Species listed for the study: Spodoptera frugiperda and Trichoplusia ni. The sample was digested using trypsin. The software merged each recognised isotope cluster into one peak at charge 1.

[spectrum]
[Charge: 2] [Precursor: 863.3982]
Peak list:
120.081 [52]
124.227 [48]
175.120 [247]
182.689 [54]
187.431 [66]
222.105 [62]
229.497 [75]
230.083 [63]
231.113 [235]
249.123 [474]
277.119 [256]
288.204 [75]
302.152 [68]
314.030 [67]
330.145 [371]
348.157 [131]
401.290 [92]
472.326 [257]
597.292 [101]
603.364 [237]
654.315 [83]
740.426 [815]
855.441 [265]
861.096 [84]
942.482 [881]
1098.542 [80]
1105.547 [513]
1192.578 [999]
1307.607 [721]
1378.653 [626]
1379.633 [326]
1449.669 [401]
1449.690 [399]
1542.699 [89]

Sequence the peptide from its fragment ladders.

The precursor at m/z 863.3982, charge 2+, has a neutral mass of 1724.782 Da.

Start at 19.018 (water plus a proton) and follow the y series from the C-terminus:
y1 175.120: +156.102 = R
y2 288.204: +113.084 = L/I
y3 401.290: +113.086 = L/I
y4 472.326: +71.036 = A
y5 603.364: +131.038 = M
y6 740.426: +137.062 = H
y7 855.441: +115.015 = D
y8 942.482: +87.041 = S
y9 1105.547: +163.065 = Y
y10 1192.578: +87.031 = S
y11 1307.607: +115.029 = D
y12 1378.653: +71.046 = A
Remainder from the last y ion to MH+: 347.14 = unidentified residues

b ions, from the N-terminus, starting at a proton (1.007):
b2 277.119: +276.112 = a gap consistent with E + F
b3 348.157: +71.038 = A

Putting the steps together: [276.112]AADSYSDHMALLR. This is not a full sequence. Read L as L or I.

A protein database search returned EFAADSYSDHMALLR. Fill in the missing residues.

EF accounts for the 276.112 gap (calc. 276.111).
Calculated mass 1724.783 Da; observed 1724.782 Da.

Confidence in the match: 99%
Peak identities:
m/z 1192.578: y10
m/z 942.482: y8
m/z 740.426: y6
m/z 1307.607: y11
m/z 1378.653: y12
m/z 1105.547: y9
m/z 249.123: a2
m/z 1449.669: y13
m/z 330.145: b3-H2O
m/z 855.441: y7
m/z 472.326: y4
m/z 277.119: b2
m/z 175.120: y1
m/z 603.364: y5
m/z 348.157: b3
m/z 401.290: y3
m/z 654.315: y11^2
m/z 288.204: y2
m/z 120.081: imm F